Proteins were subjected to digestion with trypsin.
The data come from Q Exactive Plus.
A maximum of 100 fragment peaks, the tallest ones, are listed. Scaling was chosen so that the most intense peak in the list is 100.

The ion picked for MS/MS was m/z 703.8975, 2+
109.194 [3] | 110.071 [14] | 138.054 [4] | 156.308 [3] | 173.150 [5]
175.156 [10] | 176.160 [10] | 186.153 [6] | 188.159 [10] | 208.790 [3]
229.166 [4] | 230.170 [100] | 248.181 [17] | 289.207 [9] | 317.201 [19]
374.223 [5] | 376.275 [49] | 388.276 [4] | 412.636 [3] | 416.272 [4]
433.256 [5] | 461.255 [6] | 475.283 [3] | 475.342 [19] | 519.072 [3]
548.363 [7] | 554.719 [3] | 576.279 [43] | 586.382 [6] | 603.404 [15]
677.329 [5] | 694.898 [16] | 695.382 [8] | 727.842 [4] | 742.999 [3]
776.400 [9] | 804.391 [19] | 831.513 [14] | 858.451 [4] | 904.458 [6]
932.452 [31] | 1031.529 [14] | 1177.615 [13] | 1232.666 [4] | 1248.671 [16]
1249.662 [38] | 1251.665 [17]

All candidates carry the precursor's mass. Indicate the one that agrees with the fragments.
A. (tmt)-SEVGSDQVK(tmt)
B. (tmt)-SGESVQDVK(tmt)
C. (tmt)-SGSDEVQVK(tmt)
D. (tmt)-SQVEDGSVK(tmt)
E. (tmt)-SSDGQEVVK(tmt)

Option C. Matched b and y ions per candidate: 7 for A, 6 for B, 11 for C, 5 for D and 7 for E.

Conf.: 99%
Peak assignments:
- cleaved tag, 230.170
- y1, 376.275
- b4, 576.279
- b7, 932.452
- b6, 804.391
- b1, 317.201
- y2, 475.342
- precursor-H2O²⁺, 694.898
- y3, 603.404
- y5, 831.513
- b8, 1031.529
- a1, 289.207
- a6, 776.400
- precursor-NH3²⁺, 695.382
- y3-NH3, 586.382
- a7, 904.458
- b3, 461.255
- b2, 374.223
- a3, 433.256